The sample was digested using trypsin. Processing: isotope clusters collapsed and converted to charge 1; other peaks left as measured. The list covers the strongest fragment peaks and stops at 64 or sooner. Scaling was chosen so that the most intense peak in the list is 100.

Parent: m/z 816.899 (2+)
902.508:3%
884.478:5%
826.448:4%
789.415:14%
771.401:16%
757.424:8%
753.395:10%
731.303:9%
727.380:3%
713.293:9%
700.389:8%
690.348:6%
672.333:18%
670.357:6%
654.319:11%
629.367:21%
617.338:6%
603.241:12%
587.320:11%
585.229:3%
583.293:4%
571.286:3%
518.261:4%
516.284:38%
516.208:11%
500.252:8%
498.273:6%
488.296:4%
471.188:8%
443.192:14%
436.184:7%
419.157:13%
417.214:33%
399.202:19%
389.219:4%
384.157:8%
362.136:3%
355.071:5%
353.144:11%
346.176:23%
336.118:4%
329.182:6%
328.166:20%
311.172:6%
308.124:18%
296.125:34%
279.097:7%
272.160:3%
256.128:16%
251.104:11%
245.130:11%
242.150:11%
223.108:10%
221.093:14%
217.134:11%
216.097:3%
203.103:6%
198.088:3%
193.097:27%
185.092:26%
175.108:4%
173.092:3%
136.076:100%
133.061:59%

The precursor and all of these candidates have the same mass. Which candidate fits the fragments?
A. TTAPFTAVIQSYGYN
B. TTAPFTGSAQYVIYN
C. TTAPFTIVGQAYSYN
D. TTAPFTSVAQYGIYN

Candidate A.

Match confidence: firm
Assignments:
- 133.06: y1
- 296.13: y2
- 353.14: y3
- 516.21: y4
- 603.24: y5
- 731.30: y6
- 203.10: b2
- 518.26: b5
- 690.35: b7
- 789.42: b8
- 279.10: y2-NH3
- 336.12: y3-NH3
- 585.23: y5-H2O
- 713.29: y6-H2O
- 185.09: b2-H2O
- 256.13: b3-H2O
- 500.25: b5-H2O
- 672.33: b7-H2O
- 771.40: b8-H2O
- 175.11: a2
- 173.09: internal-TA
- 193.10: internal-YG-CO
- 198.09: internal-QS-H2O
- 216.10: internal-QS
- 217.13: internal-PF-CO
- 221.09: internal-YG
- 223.11: internal-SY-CO
- 242.15: internal-IQ
- 245.13: internal-PF
- 251.10: internal-SY
- 272.16: internal-TAV
- 308.12: internal-SYG
- 311.17: internal-IQS-H2O
- 328.17: internal-PFT-H2O
- 329.18: internal-IQS
- 346.18: internal-PFT
- 384.16: internal-YGY
- 417.21: internal-TAPF
- 436.18: internal-QSYG
- 471.19: internal-SYGY
- 516.28: internal-PFTAV
- 629.37: internal-PFTAVI
- 136.08: immonium Y